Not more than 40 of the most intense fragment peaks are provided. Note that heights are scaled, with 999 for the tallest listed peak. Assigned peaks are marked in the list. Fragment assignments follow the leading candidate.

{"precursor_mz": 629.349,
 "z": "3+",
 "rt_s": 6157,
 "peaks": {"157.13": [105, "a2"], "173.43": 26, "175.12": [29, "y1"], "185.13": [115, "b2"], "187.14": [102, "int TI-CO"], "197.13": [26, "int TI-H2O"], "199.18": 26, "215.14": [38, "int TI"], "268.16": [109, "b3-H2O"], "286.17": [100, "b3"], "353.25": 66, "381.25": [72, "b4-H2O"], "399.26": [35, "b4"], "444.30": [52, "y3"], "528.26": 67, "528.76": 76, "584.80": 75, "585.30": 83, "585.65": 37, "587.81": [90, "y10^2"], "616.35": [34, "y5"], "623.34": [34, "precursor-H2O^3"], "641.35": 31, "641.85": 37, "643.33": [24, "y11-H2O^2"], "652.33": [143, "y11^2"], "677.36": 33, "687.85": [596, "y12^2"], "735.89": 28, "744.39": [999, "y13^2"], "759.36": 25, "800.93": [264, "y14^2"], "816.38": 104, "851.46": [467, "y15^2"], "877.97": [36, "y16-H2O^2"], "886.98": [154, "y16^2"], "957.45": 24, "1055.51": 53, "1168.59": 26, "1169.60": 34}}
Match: LATIIAETQTVEGDLRR, probability 99%
Formula: C80H140N24O28
Bonds covered: 10 of 16
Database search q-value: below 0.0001
Source protein: Small ribosomal subunit protein uS13 (rpsM, A0ABV1D8Q8)
Location: 56-72
Measured neutral mass: 1885.025 Da
Order not shown by the fragments: T8-E12, G13-D14, L15-R16

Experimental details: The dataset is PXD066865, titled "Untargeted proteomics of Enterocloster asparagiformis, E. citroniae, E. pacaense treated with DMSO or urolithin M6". Conditions of this sample: material: cell lysate; treatment: vehicle (DMSO); time: 4 h. The protein sample was treated with trypsin for digestion. The mass spectrometer was Orbitrap Fusion.